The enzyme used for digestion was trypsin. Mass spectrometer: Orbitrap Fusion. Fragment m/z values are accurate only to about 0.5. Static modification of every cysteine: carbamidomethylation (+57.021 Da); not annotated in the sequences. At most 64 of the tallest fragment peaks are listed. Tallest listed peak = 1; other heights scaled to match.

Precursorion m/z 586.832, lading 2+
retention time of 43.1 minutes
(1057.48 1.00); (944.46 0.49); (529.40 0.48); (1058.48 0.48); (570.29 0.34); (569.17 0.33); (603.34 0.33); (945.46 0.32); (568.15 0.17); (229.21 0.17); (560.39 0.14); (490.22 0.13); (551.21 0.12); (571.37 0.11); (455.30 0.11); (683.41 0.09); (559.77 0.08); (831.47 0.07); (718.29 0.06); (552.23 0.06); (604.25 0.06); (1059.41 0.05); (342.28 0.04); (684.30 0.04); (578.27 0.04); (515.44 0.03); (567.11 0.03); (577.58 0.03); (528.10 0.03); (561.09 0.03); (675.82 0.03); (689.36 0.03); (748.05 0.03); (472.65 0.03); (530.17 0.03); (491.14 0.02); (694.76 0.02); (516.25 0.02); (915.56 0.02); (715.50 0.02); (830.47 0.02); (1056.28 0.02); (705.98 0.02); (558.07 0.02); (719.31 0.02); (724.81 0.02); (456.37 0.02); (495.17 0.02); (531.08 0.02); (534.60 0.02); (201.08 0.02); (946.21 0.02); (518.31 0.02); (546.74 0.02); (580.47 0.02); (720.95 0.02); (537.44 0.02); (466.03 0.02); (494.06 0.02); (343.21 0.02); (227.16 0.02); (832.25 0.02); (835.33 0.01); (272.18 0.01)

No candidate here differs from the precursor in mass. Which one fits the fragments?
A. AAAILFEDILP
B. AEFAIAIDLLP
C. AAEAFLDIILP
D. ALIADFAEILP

Answer: C, AAEAFLDIILP.

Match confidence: almost certain, 99%
Fragment assignments: 229.21 is y2, 342.28 is y3, 455.30 is y4, 570.29 is y5, 683.41 is y6, 830.47 is y7, 490.22 is b5, 603.34 is b6, 718.29 is b7, 831.47 is b8, 944.46 is b9, 1057.48 is b10, 456.37 is y4 isotope, 491.14 is b5 isotope, 571.37 is y5 isotope, 604.25 is b6 isotope, 684.30 is y6 isotope, 719.31 is b7 isotope, 945.46 is b9 isotope, 1058.48 is b10 isotope